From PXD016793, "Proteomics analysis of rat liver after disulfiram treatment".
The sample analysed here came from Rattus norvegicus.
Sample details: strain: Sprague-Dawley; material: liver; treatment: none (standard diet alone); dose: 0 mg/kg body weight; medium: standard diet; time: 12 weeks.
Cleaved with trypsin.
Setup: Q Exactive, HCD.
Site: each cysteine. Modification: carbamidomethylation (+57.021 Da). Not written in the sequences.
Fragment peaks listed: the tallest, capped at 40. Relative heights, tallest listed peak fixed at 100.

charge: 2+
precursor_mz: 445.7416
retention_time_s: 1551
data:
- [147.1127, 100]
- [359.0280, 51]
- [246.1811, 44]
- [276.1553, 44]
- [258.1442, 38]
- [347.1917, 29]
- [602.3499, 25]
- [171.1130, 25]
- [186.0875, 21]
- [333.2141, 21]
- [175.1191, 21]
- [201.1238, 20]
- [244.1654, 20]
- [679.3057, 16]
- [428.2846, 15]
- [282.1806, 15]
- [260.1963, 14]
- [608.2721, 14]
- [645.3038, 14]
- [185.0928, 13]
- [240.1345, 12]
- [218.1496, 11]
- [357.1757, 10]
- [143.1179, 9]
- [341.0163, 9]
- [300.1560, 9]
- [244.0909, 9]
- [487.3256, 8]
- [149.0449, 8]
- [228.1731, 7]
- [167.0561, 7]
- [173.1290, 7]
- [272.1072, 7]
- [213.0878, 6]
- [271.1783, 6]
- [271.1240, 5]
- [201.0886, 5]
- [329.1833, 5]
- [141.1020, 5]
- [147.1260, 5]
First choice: CKDAGLVK (0.99)
Mods: only the fixed ones
Elemental formula: C37H67N11O12S
Monoisotopic mass: 889.4691 Da
Error: -0.6 ppm
Cleavages seen: 4 of 7
Peak labels: {"147.1127": "y1+", "246.1811": "y2+", "487.3256": "y5+", "244.1654": "y5++", "602.3499": "y6+", "645.3038": "b6+", "271.1240": "b2-H2O+", "272.1072": "b2-NH3+", "244.0909": "internal-DAG", "357.1757": "internal-DAGL"}